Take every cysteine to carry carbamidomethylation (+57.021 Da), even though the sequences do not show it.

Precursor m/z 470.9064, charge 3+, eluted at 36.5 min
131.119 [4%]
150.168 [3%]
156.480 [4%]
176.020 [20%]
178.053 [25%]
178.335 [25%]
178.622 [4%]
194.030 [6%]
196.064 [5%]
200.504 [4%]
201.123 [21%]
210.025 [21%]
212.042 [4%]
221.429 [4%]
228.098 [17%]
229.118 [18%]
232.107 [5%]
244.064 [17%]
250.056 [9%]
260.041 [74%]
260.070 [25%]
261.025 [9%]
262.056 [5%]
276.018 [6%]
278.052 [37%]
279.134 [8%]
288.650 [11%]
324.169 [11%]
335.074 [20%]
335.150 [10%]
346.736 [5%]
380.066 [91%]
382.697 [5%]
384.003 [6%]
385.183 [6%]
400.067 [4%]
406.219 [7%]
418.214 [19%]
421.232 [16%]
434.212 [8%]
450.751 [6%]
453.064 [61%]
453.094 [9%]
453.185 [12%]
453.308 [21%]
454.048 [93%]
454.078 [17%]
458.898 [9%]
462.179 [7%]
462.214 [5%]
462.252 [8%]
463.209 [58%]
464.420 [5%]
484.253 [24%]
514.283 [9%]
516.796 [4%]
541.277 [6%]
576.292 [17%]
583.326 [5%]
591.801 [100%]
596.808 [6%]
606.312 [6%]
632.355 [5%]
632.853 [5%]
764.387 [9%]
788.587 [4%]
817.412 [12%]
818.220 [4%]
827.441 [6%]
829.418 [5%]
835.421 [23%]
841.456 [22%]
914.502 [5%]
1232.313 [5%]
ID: DITTLGYAIQCR (confidence 99%)
Mods: only the fixed ones | Chemical formula: C60H99N17O20S | Error: +0.1 ppm | Intensity explained: 26% | Cleavages seen: 7 of 11 | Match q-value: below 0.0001 | From protein: Pyruvate carboxylase (pycA, A0A0H3JRU9) | Species: Staphylococcus aureus
Ion assignments:
591.801 → y10++
463.209 → y3
835.421 → b8
201.123 → a2
229.118 → b2
576.292 → y4
817.412 → b8-H2O
288.650 → y4++
324.169 → y5++
335.150 → y2
764.387 → b7
434.212 → y7++
541.277 → y9++
232.107 → y3++

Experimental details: The sample was sourced from Staphylococcus aureus. Sample conditions: strain: USA300 JE2; material: cells; medium: tryptic soy agar with 100 mM MgCl2; time: 24 h growth; extract: streptavidin enrichment of probe-labelled proteins. Digestion of the proteins employed trypsin. Fragmentation was carried out by CID, with LTQ Orbitrap as the instrument.